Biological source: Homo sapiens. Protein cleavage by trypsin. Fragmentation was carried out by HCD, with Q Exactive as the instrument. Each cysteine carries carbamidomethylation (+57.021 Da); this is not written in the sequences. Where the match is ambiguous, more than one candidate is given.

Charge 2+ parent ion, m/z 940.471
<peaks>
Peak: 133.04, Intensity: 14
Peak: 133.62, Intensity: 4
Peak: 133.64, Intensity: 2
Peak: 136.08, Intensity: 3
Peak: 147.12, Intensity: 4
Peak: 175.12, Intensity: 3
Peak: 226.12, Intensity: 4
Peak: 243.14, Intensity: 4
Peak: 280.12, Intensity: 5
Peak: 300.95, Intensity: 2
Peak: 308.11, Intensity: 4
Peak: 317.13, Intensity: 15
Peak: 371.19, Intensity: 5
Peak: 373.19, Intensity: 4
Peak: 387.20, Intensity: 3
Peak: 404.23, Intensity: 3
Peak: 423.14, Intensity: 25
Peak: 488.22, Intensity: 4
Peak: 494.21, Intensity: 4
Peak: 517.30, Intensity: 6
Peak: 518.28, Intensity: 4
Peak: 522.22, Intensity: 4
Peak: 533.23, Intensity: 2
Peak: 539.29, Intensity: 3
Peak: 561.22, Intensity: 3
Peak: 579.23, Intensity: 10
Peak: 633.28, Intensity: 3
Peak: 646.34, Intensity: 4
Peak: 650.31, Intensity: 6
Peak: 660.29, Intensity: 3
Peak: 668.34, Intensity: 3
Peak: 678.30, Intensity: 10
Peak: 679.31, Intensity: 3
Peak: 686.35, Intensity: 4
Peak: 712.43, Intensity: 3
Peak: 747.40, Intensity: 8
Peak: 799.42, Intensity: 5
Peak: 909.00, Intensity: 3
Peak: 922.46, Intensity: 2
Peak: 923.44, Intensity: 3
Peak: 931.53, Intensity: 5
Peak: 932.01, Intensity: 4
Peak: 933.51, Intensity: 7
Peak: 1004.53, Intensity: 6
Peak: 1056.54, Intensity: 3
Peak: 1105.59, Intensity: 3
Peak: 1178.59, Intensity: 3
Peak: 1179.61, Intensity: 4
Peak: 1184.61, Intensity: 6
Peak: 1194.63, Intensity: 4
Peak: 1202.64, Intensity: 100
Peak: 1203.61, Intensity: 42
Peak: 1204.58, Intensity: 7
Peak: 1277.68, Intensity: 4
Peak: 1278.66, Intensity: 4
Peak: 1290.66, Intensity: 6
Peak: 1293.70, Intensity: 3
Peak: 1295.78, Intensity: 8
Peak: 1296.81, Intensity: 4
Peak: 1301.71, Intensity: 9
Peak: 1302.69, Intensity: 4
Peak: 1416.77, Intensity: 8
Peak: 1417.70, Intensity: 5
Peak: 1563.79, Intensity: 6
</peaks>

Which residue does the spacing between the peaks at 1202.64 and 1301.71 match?
It works out to 99.07, which fits valine (V) (residue mass 99.07).

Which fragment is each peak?
mz,ion
147.12,y1
404.23,y3
517.30,y4
646.34,y5
747.40,y6
933.51,y8
1004.53,y9
1105.59,y10
1202.64,y11
1301.71,y12
1416.77,y13
1563.79,y14
317.13,b3
579.23,b5
678.30,b6
1184.61,y11-H2O
561.22,b5-H2O
660.29,b6-H2O
650.31,a6
280.12,internal-CF-CO
308.11,internal-CF
423.14,internal-CFD
133.04,imm. C(cam)

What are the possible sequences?
GVCFDVPTASVTEIQEK [99%]

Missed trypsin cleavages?
No.